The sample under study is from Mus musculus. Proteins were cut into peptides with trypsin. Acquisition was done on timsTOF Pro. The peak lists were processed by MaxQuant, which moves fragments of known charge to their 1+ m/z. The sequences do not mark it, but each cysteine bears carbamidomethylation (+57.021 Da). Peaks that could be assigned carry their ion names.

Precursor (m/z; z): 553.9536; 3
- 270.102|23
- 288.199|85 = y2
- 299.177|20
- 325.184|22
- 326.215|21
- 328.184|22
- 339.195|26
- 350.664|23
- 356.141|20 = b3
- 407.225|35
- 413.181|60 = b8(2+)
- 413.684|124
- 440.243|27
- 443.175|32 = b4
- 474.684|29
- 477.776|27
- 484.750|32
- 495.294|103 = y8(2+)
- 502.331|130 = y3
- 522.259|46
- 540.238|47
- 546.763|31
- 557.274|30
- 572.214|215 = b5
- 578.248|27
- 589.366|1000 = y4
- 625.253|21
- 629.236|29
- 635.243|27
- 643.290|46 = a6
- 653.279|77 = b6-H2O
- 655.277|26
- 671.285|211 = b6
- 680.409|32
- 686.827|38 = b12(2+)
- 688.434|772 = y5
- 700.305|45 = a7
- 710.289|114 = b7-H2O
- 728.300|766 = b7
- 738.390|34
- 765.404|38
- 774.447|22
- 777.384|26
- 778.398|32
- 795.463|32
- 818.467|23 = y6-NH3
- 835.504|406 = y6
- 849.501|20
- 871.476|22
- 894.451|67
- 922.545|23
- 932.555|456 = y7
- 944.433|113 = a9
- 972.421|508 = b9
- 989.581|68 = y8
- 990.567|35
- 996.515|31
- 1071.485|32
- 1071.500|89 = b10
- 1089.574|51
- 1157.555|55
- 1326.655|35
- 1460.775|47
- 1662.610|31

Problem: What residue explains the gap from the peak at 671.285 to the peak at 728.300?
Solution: The residue matching the gap of 57.015 is glycine (G), residue mass 57.021.

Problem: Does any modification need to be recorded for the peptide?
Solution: Yes, report hydroxyisobutyrylation on K12.

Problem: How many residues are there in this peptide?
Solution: Its length is 14 residues.

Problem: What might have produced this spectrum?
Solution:
1. MHSSEVGPFVSK[hydroxyisobutyryl]IR - highly likely, 90%

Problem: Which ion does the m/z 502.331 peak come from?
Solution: m/z 502.331 = y3; the last 3 residues (KIR), charge 1+.

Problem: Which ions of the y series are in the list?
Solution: y2, y3, y4, y5, y6, y7 and y8.